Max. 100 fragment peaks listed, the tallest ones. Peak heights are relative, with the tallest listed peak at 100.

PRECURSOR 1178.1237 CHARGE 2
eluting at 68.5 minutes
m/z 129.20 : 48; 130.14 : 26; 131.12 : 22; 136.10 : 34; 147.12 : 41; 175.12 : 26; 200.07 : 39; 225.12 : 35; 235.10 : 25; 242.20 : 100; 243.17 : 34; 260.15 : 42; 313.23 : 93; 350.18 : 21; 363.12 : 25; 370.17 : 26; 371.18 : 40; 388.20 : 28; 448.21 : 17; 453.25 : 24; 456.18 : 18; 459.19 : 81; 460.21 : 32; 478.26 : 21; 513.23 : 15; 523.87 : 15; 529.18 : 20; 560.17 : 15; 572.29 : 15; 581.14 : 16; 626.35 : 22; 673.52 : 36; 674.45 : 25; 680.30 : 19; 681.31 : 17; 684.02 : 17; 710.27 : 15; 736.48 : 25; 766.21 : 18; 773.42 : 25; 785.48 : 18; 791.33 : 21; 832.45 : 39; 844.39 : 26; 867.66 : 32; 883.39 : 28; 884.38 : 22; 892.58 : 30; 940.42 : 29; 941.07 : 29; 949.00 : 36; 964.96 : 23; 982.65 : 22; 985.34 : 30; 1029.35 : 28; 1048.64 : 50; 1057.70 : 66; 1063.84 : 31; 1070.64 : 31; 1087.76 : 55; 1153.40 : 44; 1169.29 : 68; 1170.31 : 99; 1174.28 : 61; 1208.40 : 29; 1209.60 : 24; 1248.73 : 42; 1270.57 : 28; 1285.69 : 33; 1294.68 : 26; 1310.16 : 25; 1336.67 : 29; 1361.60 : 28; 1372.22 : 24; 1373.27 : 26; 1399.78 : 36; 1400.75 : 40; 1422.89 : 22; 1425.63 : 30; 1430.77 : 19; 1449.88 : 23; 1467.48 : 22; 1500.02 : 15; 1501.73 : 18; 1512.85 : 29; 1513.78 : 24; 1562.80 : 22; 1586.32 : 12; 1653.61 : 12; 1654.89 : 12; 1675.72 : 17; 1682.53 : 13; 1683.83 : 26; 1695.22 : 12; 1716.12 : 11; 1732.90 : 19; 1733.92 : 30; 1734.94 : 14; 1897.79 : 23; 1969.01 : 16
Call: LQAYFGYLNQARQETIAQLK
Probability correct: 0.99
Formula: C107H167N29O31
Calculated mass: 2354.2383 Da
Precursor mass error: -2.3 ppm
Matched intensity: 37%
Cleavages seen: 14 of 19
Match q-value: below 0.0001
Precursor neutral mass: 2354.233 Da
Residues the ladder does not order: L1-Q2, Y4-F5, Q10-R12, Q13-E14
Peaks accounted for:
147.12: y1
260.15: y2
388.20: y3
572.29: y5
673.52: y6
1285.69: y11
1399.78: y12
1512.85: y13
1732.90: y15
1057.70: y18 2+
242.20: b2
313.23: b3
680.30: b6
1070.64: b9
1425.63: b12
892.58: b15 2+
949.00: b16 2+
129.20: y1-H2O
370.17: y3-H2O
785.48: y7-NH3
225.12: b2-NH3
448.21: a4
459.19: b4-NH3 or y4
1048.64: b18 2+ or y18-H2O 2+
1169.29: parent-H2O 2+
136.10: immonium Y
1513.78: y13 iso1

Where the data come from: Proteins were subjected to digestion with trypsin. Instrument: Orbitrap Fusion, HCD. MS2 resolution: low (0.5 m/z tolerance).